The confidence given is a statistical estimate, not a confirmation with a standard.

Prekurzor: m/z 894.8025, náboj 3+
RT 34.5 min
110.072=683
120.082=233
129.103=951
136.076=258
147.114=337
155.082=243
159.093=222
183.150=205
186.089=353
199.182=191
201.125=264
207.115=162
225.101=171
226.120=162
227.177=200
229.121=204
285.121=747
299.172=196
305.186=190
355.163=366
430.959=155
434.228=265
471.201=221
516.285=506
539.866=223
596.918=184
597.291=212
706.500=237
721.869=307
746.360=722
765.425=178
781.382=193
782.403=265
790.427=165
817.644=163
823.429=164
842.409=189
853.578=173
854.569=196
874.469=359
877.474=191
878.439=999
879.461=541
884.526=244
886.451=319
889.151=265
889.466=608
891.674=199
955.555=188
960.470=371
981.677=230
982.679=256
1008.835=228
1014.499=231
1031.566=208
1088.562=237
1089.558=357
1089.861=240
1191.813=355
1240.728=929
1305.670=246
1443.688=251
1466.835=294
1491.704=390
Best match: LIVKDFPAM(+15.99)VIIDSEGNNLYETGK
Certainty: probable
PTMs: oxidation on M9
Molecular formula: C120H192N28O39S
Error: +8.7 ppm
Intensity explained: 19%
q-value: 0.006
Order taken from the database: V3-A8, V10-L19, T22-G23
Explained peaks: 129.103: y1-H2O+, 516.285: b9++, 147.114: y1+, 434.228: y4+, 136.076: Y immonium, 884.526: b8+, 120.082: F immonium, 597.291: y5+, 1031.566: b9+, 227.177: b2+, 199.182: a2+, 305.186: y3+
Probable second peptide in the scan: LSSLGLRIDALTPEQKAYLAAWHE (3+), giving 201.125: b2+, 285.121: y2+, 471.201: y3+, 960.470: y8+, 1088.562: y9+, 1240.728: b12+, 1466.835: b14+

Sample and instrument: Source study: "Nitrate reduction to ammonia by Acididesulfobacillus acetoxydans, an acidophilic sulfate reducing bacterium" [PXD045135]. The biological material was derived from Acididesulfobacillus acetoxydans. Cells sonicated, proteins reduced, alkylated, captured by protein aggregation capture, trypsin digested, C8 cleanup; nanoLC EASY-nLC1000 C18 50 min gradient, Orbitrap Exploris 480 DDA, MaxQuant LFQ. The sample: strain: DSM 29876; material: cells; medium: anoxic basal medium with glycerol and yeast extract; time: mid-exponential phase; treatment: nitrate as electron acceptor (20 mM nitrate). The protease used was trypsin. MS/MS on Orbitrap Exploris 480, fragmentation by HCD.